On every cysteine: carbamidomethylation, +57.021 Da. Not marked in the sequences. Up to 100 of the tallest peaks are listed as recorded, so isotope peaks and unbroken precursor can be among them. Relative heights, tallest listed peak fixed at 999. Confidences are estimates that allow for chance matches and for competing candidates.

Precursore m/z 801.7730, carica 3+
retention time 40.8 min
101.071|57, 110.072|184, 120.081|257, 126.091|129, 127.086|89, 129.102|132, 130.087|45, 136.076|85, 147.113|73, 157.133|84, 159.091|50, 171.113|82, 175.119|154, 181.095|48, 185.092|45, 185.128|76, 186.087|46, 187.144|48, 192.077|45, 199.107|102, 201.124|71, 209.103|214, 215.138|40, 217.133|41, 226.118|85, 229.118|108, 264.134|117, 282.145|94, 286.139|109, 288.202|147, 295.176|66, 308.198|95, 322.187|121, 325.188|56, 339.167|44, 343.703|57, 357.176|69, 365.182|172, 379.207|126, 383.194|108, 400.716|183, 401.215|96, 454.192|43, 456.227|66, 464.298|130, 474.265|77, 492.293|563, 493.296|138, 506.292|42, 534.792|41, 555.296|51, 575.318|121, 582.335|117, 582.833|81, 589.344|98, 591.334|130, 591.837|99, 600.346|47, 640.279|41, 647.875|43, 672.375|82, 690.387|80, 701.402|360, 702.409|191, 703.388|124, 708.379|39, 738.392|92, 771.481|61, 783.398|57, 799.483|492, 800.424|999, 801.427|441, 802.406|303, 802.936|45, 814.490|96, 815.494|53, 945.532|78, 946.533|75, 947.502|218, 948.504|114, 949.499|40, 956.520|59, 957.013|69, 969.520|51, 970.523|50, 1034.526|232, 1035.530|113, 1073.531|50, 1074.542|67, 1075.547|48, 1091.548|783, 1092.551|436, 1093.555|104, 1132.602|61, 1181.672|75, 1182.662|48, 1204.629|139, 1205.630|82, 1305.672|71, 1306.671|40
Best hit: AHLGLPPLPTTTIGSFPQTGEIR
Confidence in the match: 0.99
Precursor mass error: +0.6 ppm; Intensity explained: 54%; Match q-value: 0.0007; Protein match: 5-methyltetrahydropteroyltriglutamate--homocysteine methyltransferase (metE, Q93J59); Observed mass: 2402.297 Da; Order taken from the database: A1-H2, P9-T11, P17-Q18, G20-E21
Annotation: y1 175.119, y2 288.202, y4 474.265, y5 575.318, y7++ 400.716, y8 947.502, y9 1034.526, y10 1091.548, y11 1204.629, y12 1305.672, y18++ 956.520, b2 209.103, b3 322.187, b4 379.207, b5 492.293, b6 589.344, b6++ 295.176, b7++ 343.703, b8 799.483, b12++ 600.346, y7-NH3 783.398, y10-H2O 1073.531, b12-H2O 1181.672, b12-H2O++ 591.334, b13-H2O++ 647.875, a5 464.298, internal LG 171.113, internal PT-H2O 181.095, internal TI-CO 187.144, internal PT 199.107, internal TI 215.138, internal PQ 226.118, internal LPP 308.198, Q immonium 101.071, H immonium 110.072, F immonium 120.081, y7++ 13C 401.215, b5 13C 493.296, b12-H2O++ 13C 591.837, y8 13C 948.504, y8 13C2 949.499, y9 13C 1035.530, y10-H2O 13C 1074.542, y10-H2O 13C2 1075.547, y10 13C 1092.551, y10 13C2 1093.555, y11 13C 1205.630, y12 13C 1306.671

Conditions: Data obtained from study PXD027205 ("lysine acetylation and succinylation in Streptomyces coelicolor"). The sample is from Streptomyces coelicolor. Mycelium from TSB with 50 mM glucose was lysed in urea buffer with deacetylase inhibitors, TCA-precipitated and trypsin-digested. Acetyl- or succinyl-lysine peptides were enriched with antibody beads and run by nanoLC-MS/MS, data-dependent top 20, on a Q Exactive Orbitrap. Recorded for this sample: strain: M145; material: mycelium cells; medium: TSB with 50 mM glucose; time: log phase, 2 days. The proteins underwent trypsin digestion. How were the spectra acquired? On Q Exactive HF-X, using HCD.